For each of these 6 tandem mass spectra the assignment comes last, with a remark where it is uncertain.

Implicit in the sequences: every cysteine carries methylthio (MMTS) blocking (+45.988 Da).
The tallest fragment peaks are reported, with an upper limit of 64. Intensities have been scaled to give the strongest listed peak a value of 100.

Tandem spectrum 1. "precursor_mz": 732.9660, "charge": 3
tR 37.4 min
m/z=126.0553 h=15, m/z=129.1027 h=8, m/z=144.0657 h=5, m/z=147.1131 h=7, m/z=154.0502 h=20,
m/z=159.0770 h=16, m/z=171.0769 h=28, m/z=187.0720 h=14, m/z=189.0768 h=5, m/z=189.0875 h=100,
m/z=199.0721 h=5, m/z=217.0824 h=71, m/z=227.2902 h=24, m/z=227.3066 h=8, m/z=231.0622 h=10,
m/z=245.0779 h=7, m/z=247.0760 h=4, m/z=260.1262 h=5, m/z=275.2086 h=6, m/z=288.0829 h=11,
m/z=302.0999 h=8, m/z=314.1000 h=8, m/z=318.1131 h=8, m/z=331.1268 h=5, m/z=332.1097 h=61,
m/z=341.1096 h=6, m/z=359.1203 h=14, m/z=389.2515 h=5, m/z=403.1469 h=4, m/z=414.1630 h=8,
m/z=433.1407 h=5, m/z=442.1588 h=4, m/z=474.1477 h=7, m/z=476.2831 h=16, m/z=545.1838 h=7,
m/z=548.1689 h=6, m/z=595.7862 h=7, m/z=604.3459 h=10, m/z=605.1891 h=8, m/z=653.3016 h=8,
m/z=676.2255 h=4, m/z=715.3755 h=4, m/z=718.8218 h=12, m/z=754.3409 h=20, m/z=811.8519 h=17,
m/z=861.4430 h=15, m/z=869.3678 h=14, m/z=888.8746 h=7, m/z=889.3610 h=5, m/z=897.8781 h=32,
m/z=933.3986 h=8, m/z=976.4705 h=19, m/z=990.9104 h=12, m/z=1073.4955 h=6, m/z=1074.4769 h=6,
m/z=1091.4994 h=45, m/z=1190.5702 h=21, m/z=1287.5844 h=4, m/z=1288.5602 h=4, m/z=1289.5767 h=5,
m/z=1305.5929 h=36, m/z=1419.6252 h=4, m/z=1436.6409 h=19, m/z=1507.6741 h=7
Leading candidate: SEDAGN(deam)DAMDVDDEQQSNKK (0.99)
Molecular formula: C84H133N25O42S; Order taken from the database: S1-E2, E14-Q15
Identified fragments:
| m/z | ion |
|---|---|
| 189.09 | a2 |
| 217.08 | b2 |
| 332.11 | b3 |
| 1091.50 | y9 |
| 1305.59 | y11 |
| 897.88 | y16++ |
| 1190.57 | y10 |
| 754.34 | y13++ |
| 976.47 | y8 |
| 1436.64 | y12 |
| 811.85 | y14++ |
| 476.28 | y4 |
| 159.08 | internal-DA-CO |
| 861.44 | y7 |
| 187.07 | internal-DA |
| 869.37 | y15++ |
| 359.12 | internal-DAGN(deam) |
| 718.82 | y12++ |
| 990.91 | y18++ |
| 288.08 | internal-GN(deam)D |
| 604.35 | y5 |
| 231.06 | internal-N(deam)D |
| 653.30 | y11++ |
| 314.10 | b3-H2O |
| 302.10 | internal-N(deam)DA |
| 933.40 | y17++ |
| 129.10 | y1-H2O |
| 318.11 | internal-DAM |
| 888.87 | y16-H2O++ |
| 147.11 | y1 |
| 595.79 | y10++ |
| 1507.67 | y13 |
| 245.08 | internal-ED |
| 1074.48 | y9-NH3 |
| 275.21 | y2 |
| 1073.50 | y9-H2O |
| 433.14 | internal-N(deam)DAM |
| 199.07 | b2-H2O |
| 389.25 | y3 |
| 889.36 | y16-NH3++ |
| 715.38 | y6-NH3 |
| 247.08 | internal-MD |
| 403.15 | b4 |
| 442.16 | b5-H2O |
| 1287.58 | y11-H2O |
| 1288.56 | y11-NH3 |

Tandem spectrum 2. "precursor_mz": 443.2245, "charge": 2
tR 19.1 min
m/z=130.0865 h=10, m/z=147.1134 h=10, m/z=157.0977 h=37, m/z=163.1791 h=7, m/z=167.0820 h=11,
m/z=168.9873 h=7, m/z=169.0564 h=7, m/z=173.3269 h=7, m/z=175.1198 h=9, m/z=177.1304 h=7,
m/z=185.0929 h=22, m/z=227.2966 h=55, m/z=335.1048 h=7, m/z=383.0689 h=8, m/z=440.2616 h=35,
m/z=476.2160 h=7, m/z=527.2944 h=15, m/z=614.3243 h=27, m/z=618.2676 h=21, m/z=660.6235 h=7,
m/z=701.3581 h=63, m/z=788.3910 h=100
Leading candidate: PSSSSPPAR (0.99)
Molecular formula: C36H60N12O14; Order taken from the database: P6-A8
Identified fragments:
| m/z | ion |
|---|---|
| 788.39 | y8 |
| 701.36 | y7 |
| 157.10 | a2 |
| 440.26 | y4 |
| 614.32 | y6 |
| 185.09 | b2 |
| 527.29 | y5 |
| 167.08 | b2-H2O |
| 175.12 | y1 |

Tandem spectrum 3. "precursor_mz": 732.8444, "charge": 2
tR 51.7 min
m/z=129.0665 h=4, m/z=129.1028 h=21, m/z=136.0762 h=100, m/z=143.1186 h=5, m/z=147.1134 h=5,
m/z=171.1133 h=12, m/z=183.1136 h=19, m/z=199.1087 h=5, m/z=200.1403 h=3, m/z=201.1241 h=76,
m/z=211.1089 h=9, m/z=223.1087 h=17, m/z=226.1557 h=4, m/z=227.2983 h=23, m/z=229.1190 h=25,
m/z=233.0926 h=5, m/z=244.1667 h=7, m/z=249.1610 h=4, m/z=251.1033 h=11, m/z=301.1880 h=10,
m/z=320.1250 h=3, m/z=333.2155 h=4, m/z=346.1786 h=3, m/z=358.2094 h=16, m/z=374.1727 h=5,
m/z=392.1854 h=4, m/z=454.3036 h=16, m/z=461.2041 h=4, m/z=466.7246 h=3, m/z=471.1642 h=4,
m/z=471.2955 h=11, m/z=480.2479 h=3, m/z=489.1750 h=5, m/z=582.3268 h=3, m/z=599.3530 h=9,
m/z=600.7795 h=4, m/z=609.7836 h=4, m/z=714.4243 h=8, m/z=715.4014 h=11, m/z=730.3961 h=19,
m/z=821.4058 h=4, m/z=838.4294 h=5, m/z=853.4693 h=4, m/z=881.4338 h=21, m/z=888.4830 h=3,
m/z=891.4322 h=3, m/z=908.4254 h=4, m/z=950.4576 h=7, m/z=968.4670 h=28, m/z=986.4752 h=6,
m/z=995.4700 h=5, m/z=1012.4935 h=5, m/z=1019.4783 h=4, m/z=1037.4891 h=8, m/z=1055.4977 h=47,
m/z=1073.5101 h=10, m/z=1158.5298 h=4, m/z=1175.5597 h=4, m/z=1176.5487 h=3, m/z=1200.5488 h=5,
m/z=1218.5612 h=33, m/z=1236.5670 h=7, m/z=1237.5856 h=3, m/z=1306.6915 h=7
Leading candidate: EVYSSH(ox)M(ox)QLGGPK (0.75)
Identified fragments:
| m/z | ion |
|---|---|
| 136.08 | imm Y |
| 201.12 | a2 |
| 1055.50 | y10-H2O |
| 1218.56 | y11-H2O |
| 968.47 | y9-H2O |
| 229.12 | b2 |
| 129.10 | y1-H2O |
| 223.11 | internal-YS-CO |
| 358.21 | y4 |
| 171.11 | internal-LG |
| 471.30 | y5 |
| 251.10 | internal-YS |
| 301.19 | y3 |
| 1073.51 | y10 |
| 599.35 | y6 |
| 211.11 | b2-H2O |
| 244.17 | y2 |
| 1236.57 | y11 |
| 986.48 | y9 |
| 147.11 | y1 |
| 143.12 | internal-LG-CO |
| 233.09 | internal-YS-H2O |
| 374.17 | b3-H2O |
| 609.78 | y11-H2O++ |
| 461.20 | b4-H2O |
| 226.16 | y2-H2O |
| 392.19 | b3 |
| 582.33 | y6-NH3 |

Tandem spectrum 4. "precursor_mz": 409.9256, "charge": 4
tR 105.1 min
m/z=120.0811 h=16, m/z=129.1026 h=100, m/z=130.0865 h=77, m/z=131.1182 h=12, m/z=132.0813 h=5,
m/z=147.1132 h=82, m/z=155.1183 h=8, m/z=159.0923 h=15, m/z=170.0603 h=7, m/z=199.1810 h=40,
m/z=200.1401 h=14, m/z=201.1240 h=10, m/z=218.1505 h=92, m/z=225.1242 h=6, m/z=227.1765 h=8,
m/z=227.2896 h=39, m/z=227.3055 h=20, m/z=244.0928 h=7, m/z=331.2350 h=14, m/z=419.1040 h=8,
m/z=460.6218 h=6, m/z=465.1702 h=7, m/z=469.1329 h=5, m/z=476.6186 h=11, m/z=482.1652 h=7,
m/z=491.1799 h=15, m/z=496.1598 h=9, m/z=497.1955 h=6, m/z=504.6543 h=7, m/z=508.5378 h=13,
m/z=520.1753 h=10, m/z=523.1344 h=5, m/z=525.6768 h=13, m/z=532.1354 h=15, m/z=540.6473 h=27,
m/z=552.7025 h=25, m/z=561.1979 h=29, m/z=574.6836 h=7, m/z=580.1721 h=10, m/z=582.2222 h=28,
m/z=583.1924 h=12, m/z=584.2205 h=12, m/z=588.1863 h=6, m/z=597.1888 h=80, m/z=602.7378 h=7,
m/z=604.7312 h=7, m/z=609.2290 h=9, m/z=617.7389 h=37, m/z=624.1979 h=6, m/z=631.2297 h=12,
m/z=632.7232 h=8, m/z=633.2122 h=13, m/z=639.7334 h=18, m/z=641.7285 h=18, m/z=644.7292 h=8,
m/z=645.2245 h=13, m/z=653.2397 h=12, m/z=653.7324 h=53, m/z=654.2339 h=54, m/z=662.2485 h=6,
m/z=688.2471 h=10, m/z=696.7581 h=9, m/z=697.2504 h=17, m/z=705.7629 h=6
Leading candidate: LIQDWFCNSDIAK + a calcium ion in place of two protons (+37.947 Da) (site open) (0.90)
Identified fragments:
| m/z | ion |
|---|---|
| 129.10 | y1-H2O |
| 218.15 | y2 |
| 147.11 | y1 |
| 130.09 | y1-NH3 |
| 199.18 | a2 |
| 641.73 | y10++ |
| 697.25 | y11-NH3++ |
| 120.08 | imm F |
| 491.18 | y8++ |
| 159.09 | imm W |
| 331.24 | y3 |
| 200.14 | y2-H2O |
| 584.22 | y9++ |
| 201.12 | y2-NH3 |
| 696.76 | y11-H2O++ |
| 227.18 | b2 |
| 632.72 | y10-H2O++ |
| 705.76 | y11++ |

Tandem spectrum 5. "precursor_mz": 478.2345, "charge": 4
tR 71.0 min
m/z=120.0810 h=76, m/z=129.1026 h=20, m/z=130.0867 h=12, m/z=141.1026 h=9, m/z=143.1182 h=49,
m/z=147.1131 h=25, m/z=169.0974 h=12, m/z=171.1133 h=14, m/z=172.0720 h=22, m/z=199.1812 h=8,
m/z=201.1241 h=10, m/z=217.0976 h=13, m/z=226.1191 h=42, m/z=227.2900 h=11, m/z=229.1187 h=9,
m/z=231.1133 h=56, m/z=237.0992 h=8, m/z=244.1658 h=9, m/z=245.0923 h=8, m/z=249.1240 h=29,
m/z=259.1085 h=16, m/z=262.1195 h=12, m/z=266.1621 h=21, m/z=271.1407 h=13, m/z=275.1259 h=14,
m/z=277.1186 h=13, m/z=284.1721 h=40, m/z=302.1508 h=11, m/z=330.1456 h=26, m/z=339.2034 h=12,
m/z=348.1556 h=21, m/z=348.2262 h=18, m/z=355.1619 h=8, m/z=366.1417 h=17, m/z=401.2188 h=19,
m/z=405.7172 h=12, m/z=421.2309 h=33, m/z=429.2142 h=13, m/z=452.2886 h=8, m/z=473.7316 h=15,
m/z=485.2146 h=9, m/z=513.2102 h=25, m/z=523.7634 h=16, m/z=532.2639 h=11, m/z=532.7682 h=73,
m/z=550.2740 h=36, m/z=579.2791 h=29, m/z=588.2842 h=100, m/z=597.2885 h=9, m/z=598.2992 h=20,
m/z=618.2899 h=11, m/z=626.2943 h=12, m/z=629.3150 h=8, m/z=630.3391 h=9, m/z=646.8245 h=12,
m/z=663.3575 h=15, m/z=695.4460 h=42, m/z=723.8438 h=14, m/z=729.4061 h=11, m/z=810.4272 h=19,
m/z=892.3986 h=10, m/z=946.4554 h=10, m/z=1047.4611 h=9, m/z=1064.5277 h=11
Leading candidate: EFAVGNVETH(ox)FIEHHK (0.75)
Identified fragments:
| m/z | ion |
|---|---|
| 588.28 | y9-H2O++ |
| 120.08 | imm F |
| 532.77 | y8++ |
| 143.12 | internal-AV-CO |
| 284.17 | y2 |
| 550.27 | y4 |
| 421.23 | y3 |
| 249.12 | a2 |
| 330.15 | b3-H2O |
| 147.11 | y1 |
| 172.07 | internal-GN |
| 348.16 | b3 |
| 266.16 | y2-H2O |
| 129.10 | y1-H2O |
| 810.43 | y6 |
| 523.76 | y8-H2O++ |
| 259.11 | b2-H2O |
| 473.73 | precursor-H2O++++ |
| 663.36 | y5 |
| 171.11 | internal-AV |
| 723.84 | y12-NH3++ |
| 275.13 | internal-HH |
| 277.12 | b2 |
| 429.21 | b4-H2O |
| 271.14 | internal-VGN |
| 130.09 | y1-NH3 |
| 646.82 | y10++ |
| 405.72 | y6++ |
| 1064.53 | y8 |
| 532.26 | y4-H2O |
| 618.29 | b6 |
| 946.46 | y7-NH3 |
| 201.12 | internal-VE-CO |
| 229.12 | internal-VE |
| 597.29 | y9++ |

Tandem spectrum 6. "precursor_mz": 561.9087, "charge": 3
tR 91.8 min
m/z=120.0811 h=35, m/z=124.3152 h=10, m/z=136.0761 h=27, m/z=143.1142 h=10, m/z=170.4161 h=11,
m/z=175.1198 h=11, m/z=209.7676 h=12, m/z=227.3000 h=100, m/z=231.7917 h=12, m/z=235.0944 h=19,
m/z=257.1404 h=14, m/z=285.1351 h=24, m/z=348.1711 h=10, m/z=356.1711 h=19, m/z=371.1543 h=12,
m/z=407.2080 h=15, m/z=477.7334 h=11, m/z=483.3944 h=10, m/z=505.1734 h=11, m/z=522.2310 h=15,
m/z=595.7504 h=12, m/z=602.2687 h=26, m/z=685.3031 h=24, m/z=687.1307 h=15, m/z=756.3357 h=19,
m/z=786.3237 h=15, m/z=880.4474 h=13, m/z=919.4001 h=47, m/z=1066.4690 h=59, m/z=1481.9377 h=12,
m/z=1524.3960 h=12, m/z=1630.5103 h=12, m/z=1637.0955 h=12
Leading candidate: LCAFHFYAYDMTR (0.99)
Molecular formula: C77H106N18O19S3; Order taken from the database: L1-F4, M11-T12
Identified fragments:
| m/z | ion |
|---|---|
| 1066.47 | y8 |
| 919.40 | y7 |
| 120.08 | imm F |
| 136.08 | imm Y |
| 602.27 | y9++ |
| 285.14 | internal-FH |
| 685.30 | y5 |
| 356.17 | internal-AFH |
| 235.09 | a2 |
| 756.34 | y6 |
| 522.23 | y4 |
| 407.21 | y3 |
| 257.14 | internal-FH-CO |
| 175.12 | y1 |
| 505.17 | internal-CAFH |

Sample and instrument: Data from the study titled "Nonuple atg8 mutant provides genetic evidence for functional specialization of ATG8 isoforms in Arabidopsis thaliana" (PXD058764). The sample material stems from Arabidopsis thaliana. The study tests whether the nine ATG8 isoforms of Arabidopsis thaliana have specialised functions, using a nonuple atg8 mutant complemented with single isoforms. Proximity labelling proteomics (TurboID fused to ATG8A or ATG8H, with TurboID alone as control) in seedlings under nitrogen starvation or control medium identifies isoform-specific interactors. Conditions of this sample: strain: Col-0; material: seedlings, 7-day-old; extract: streptavidin pull-down of biotinylated proteins, on-bead trypsin digest. Protease: trypsin. Instrument: Orbitrap Exploris 480 (fragmentation by HCD).